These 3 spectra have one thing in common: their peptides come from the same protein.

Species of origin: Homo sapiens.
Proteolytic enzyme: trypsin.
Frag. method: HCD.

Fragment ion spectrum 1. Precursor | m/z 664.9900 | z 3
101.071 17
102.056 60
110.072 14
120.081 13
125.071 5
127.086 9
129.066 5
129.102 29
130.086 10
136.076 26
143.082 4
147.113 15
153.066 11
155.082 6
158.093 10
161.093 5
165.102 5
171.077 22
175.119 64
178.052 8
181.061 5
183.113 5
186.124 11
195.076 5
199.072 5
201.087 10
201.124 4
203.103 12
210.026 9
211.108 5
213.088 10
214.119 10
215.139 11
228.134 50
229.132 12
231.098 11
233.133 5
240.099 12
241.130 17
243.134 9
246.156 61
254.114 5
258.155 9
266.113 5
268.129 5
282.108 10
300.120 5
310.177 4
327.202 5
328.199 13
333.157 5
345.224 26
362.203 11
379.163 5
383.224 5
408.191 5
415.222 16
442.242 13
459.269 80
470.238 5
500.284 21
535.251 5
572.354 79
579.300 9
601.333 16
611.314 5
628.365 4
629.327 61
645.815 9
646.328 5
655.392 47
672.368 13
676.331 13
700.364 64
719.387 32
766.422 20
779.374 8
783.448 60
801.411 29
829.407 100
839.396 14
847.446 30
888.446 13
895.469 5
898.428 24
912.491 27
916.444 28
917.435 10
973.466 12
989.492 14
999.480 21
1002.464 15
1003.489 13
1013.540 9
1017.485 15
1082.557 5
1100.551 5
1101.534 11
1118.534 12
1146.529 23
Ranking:
  TRLEEAESTEQM(ox)INVAR | 90%
Assignments: 175.119 y1, 246.156 y2, 345.224 y3, 459.269 y4, 572.354 y5, 719.387 y6, 847.446 y7, 258.155 b2, 186.124 b3++, 500.284 b4, 629.327 b5, 700.364 b6, 829.407 b7, 916.444 b8, 1017.485 b9, 1146.529 b10, 158.093 y1-NH3, 229.132 y2-NH3, 328.199 y3-NH3, 442.242 y4-NH3, 655.392 y6-CH4SO, 783.448 y7-CH4SO, 912.491 y8-CH4SO, 1013.540 y9-CH4SO, 241.130 b2-NH3, 611.314 b5-H2O, 898.428 b8-H2O, 999.480 b9-H2O, 601.333 a5, 672.368 a6, 801.411 a7, 888.446 a8, 989.492 a9, 1118.534 a10, 201.087 internal-EA, 203.103 internal-TE-CO, 213.088 internal-TE-H2O, 214.119 internal-NV, 215.139 internal-LE-CO, 228.134 internal-IN, 231.098 internal-TE, 243.134 internal-LE, 327.202 internal-INV, 101.071 Imm-Q, 102.056 Imm-E

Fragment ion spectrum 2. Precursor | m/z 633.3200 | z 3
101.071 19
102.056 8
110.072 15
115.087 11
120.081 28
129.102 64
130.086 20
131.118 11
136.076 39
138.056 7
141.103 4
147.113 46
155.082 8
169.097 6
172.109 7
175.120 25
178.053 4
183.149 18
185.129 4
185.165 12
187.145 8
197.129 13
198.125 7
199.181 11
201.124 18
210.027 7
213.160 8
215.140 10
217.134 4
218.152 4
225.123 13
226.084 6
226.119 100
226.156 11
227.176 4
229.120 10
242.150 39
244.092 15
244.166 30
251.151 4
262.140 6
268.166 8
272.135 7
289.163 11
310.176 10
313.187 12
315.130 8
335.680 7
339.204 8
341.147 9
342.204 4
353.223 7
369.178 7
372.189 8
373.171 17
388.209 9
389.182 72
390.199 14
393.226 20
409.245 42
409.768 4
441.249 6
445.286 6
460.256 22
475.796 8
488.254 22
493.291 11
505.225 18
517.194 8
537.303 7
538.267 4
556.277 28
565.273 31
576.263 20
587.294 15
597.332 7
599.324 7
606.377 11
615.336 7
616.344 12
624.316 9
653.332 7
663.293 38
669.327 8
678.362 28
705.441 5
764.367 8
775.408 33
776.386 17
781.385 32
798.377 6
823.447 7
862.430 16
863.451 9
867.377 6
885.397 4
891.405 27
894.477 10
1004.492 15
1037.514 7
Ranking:
  LQAQDPQILDISADQDK | 99%
Assignments: 147.113 y1, 262.140 y2, 390.199 y3, 505.225 y4, 576.263 y5, 663.293 y6, 776.386 y7, 891.405 y8, 1004.492 y9, 242.150 b2, 313.187 b3, 441.249 b4, 556.277 b5, 653.332 b6, 781.385 b7, 894.477 b8, 129.102 y1-H2O, 130.086 y1-NH3, 372.189 y3-H2O, 373.171 y3-NH3, 225.123 b2-NH3, 538.267 b5-H2O, 764.367 b7-NH3, 315.130 internal-AQD, 339.204 internal-PQI, 341.147 internal-QDP, 342.204 internal-ILD, 101.071 Imm-Q

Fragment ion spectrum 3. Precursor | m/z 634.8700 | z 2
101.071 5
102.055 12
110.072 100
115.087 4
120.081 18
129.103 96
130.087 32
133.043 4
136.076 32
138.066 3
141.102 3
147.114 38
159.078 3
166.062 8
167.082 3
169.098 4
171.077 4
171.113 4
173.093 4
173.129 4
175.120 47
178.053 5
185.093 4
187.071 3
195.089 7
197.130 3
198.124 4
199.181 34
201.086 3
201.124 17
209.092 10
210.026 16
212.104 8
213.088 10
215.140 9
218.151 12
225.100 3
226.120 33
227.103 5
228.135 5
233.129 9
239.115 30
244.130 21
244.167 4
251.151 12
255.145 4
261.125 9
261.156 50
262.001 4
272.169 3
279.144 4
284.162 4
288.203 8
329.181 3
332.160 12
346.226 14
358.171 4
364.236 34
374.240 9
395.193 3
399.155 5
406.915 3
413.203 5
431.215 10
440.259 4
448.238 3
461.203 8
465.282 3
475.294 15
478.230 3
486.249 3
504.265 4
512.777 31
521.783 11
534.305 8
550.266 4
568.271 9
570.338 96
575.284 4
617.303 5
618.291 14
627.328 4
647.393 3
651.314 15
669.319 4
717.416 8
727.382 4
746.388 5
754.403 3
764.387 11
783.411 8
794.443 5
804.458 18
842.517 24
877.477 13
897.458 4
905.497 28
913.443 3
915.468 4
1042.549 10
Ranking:
  LIHTSLETLNK | 90%
Assignments: 147.114 y1, 261.156 y2, 374.240 y3, 475.294 y4, 717.416 y6, 804.458 y7, 905.497 y8, 1042.549 y9, 521.783 y9++, 364.236 b3, 465.282 b4, 794.443 b7, 129.103 y1-H2O, 130.087 y1-NH3, 244.130 y2-NH3, 512.777 y9-H2O++, 346.226 b3-H2O, 534.305 b5-H2O, 647.393 b6-H2O, 877.477 b8-H2O, 199.181 a2, 329.181 internal-TLN, 431.215 internal-TSLE, 102.055 Imm-E, 110.072 Imm-H

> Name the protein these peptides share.
Dynein axonemal heavy chain 6 (DNAH6, Q9C0G6).